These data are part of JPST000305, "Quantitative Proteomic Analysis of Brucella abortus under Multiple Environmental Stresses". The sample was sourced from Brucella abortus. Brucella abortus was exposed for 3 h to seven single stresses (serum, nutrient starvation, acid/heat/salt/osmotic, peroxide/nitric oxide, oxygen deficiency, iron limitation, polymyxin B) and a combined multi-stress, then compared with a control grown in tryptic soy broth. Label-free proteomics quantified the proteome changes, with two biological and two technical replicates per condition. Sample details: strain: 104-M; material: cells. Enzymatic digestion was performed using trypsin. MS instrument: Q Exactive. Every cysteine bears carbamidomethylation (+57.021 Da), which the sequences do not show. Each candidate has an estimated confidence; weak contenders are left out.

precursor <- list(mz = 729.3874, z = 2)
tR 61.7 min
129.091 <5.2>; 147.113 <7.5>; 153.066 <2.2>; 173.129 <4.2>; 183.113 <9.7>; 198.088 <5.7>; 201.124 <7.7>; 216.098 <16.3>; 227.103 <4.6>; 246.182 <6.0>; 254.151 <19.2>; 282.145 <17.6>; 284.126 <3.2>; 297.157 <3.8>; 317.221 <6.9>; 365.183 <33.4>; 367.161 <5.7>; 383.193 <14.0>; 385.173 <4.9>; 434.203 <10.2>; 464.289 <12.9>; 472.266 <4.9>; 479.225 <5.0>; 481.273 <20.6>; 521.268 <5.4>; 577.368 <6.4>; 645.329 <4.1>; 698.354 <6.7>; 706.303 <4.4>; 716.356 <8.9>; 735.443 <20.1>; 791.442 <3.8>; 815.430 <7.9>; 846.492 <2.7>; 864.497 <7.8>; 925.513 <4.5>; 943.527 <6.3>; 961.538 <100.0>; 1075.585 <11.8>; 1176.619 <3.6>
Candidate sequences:
#1 [Gln->pyro-Glu]-QAVTNPEGTLFAVK, probability 99%
Chemical formula: C66H104N16O21; Calculated mass: 1456.7562 Da; Mass error: +2.8 ppm; Share of listed intensity explained: 83%; Bond coverage: 9 of 13; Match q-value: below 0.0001; Protein: Chaperone protein DnaK (dnaK, Q57AD7); Position in protein: 57-70; Species: Brucella abortus; Observed mass: 1456.760 Da
Annotation: {"y1 +K": 147.113, "y2 +V": 246.182, "y3 +A": 317.221, "y4 +F": 464.289, "y5 +L": 577.368, "y7 +GT": 735.443, "y9 +PE": 961.538, "y9++": 481.273, "y10 +N": 1075.585, "y11 +T": 1176.619, "b3 +[Gln->pyro-Glu]-QAV": 282.145, "b4 +T": 383.193, "y9-H2O": 943.527, "y9-H2O++": 472.266, "b4-H2O": 365.183, "b5-H2O": 479.225, "b7-NH3": 706.303, "a3": 254.151, "int(VT-CO)": 173.129, "int(VT-H2O)": 183.113, "int(TN-H2O)": 198.088, "int(VT)": 201.124, "int(TN)": 216.098, "int(PE)": 227.103, "int(PEG)": 284.126, "int(PEGT)": 385.173, "int(PEGTLF)": 645.329}